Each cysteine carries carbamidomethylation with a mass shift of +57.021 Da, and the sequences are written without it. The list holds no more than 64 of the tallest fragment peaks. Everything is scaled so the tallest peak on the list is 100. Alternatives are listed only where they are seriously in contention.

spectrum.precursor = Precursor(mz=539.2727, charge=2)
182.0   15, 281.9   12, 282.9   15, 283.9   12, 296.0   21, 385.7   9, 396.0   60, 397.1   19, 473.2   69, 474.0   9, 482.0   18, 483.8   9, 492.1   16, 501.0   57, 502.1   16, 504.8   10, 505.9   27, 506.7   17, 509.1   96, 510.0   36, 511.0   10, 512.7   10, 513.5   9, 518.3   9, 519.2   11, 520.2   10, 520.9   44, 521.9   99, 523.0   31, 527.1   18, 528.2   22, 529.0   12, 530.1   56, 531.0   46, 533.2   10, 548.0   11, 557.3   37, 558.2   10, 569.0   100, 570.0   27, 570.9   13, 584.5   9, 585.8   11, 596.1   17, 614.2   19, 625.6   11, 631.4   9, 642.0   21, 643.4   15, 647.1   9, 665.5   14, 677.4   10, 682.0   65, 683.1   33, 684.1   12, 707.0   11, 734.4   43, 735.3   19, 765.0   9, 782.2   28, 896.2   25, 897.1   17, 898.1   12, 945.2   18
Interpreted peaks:
ion	m/z
y1+	182.0
y2+	296.0
y3+	482.0
y4+	569.0
y5+	682.0
b4+	396.0
b5+	509.1
b6+	596.1
b7+	782.2
b8+	896.2
b5-NH3+	492.1
precursor-H2O++	530.1
b4+ iso1	397.1
b5+ iso1	510.0
y4+ iso1	570.0
y5+ iso1	683.1
b8+ iso1	897.1
Best hit: GPLQISWNY [0.70] or GPIQLSWNY [0.05] or GPIQISWNY [0.05] or GPLQLSWNY [0.05]

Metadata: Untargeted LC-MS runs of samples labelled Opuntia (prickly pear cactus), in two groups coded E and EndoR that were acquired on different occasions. The protein sample was treated with trypsin for digestion. Fragmentation | CID. Low-resolution MS/MS; allow 0.5 m/z on fragment masses.